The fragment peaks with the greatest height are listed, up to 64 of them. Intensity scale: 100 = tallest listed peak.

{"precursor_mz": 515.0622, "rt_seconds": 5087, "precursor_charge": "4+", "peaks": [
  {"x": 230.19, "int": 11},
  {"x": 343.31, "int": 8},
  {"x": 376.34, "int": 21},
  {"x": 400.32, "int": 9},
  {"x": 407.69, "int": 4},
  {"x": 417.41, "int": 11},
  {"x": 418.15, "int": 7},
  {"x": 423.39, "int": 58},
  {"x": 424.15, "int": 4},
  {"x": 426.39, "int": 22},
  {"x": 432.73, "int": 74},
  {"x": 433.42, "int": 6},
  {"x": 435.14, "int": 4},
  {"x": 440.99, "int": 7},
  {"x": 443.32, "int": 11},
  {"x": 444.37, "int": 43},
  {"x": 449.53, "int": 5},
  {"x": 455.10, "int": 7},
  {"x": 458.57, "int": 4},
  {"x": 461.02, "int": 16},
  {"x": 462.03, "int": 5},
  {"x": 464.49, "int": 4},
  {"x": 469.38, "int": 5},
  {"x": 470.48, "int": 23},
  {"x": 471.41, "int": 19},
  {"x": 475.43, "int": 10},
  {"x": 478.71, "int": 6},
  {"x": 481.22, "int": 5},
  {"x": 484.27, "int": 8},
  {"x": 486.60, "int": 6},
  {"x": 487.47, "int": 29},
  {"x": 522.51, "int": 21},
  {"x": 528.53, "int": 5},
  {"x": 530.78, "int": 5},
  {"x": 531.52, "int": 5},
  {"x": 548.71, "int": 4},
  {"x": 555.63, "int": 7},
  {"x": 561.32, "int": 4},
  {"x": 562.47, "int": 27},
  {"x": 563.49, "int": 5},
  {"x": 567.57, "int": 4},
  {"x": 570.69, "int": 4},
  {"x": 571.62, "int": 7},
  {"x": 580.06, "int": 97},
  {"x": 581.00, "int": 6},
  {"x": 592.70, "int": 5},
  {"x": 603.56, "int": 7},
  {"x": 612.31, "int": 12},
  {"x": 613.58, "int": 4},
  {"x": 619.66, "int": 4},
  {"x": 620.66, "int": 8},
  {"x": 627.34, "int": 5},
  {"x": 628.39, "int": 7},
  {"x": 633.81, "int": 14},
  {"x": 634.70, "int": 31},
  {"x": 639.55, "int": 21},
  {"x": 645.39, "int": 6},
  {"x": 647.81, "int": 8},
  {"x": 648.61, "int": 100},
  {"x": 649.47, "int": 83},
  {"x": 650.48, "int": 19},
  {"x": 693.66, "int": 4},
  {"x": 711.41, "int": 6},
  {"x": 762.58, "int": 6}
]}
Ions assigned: 376.34 is y1 | 475.43 is y2 | 562.47 is y3 | 762.58 is y5 | 522.51 is b5^2 | 580.06 is b6^2 | 648.61 is b7^2 | 432.73 is b7^3 | 470.48 is b8^3 | 639.55 is b7-H2O^2 | 563.49 is y3+i
Best candidate: (+229.16)-VK(+229.16)QTQDHISSVK(+229.16)
Probability: 99%
Chemical formula: C82[13C]12H160N21[15N]3O26 | Explained intensity: 40% | Cleavages seen: 7 of 11 | Residues whose order the peaks leave open: V1-Q5

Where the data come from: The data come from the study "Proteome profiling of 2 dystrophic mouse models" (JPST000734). Species sampled: Mus musculus. Experimental condition: strain: C57BL/6 background; material: tibialis anterior muscle; health: mixed: healthy and Duchenne muscular dystrophy models; time: 16 weeks of age; multiplexed genotypes: wild type, mdx, mdx52 (3 mice each). Protein cleavage by trypsin. The fragmentation method was CID, and the measurements were made on Q Exactive. Fragment m/z values are accurate only to about 0.5.